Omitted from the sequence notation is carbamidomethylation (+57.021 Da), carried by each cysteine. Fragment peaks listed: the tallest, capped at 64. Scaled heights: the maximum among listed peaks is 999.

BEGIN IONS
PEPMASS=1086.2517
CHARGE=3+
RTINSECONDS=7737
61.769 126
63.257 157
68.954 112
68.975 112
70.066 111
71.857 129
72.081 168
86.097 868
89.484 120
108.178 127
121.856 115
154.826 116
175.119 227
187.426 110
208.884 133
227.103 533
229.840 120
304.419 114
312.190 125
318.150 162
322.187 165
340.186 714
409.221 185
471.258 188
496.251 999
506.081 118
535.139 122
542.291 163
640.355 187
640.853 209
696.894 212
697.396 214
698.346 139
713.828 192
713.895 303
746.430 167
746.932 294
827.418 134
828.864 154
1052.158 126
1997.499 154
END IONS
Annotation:
175.119,y1 +R
322.187,y2 +F
409.221,y3 +S
496.251,y4 +S
471.258,b6
542.291,b7 +A
640.355,b14(2+)
696.894,b15(2+) +I
746.430,b16(2+) +V
698.346,b9-H2O
227.103,internal-PE
340.186,internal-LPE
70.066,immonium P
72.081,immonium V
86.097,immonium L/I
640.853,b14(2+)+i
697.396,b15(2+)+i
746.932,b16(2+)+i
Match: AVASAAASSPKPQLIVLPEIWNSPYAVSSFR [strong, 90%]
Modified residues: none; Chemical formula: C150H234N38O43; Mass error: +1.2 ppm; Cleavages seen: 9 of 30; Precursor neutral mass: 3255.733 Da

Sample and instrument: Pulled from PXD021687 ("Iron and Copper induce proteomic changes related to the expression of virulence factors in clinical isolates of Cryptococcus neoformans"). Taxonomy: Cryptococcus neoformans VNI. Recorded for this sample: strain: clinical isolate 2807 (VNI); material: cytoplasmic protein extract of yeast cells; medium: minimal medium. Cleaved with trypsin. Spectra from Q Exactive HF.